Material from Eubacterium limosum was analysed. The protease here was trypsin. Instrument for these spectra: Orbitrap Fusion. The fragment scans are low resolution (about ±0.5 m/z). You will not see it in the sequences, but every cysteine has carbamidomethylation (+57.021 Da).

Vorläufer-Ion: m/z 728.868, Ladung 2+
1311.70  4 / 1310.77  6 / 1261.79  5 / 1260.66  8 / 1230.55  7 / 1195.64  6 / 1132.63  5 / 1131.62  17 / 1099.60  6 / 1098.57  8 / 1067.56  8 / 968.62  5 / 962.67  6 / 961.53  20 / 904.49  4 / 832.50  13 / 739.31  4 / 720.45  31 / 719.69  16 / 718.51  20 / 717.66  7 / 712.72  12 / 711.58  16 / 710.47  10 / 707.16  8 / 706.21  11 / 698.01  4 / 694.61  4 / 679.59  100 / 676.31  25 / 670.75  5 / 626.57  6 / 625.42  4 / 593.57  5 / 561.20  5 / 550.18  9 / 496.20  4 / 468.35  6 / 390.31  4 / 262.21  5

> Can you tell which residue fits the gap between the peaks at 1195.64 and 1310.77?
A difference of 115.13 is observed; it matches aspartate (D), residue mass 115.03.

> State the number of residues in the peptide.
The peptide has 13 residues.

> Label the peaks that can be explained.
262.21  y2
390.31  y3
468.35  a5
496.20  b5
625.42  b6
679.59  y12^2
718.51  y6
739.31  b7
832.50  y7
961.53  y8
962.67  y8 13C
1067.56  b10
1131.62  y10
1132.63  y10 13C
1195.64  b11
1260.66  y11
1261.79  y11 13C
1310.77  b12
1311.70  b12 13C

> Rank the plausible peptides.
VPEGLENNTLQDK
Probability correct: 0.99

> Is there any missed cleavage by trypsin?
None present.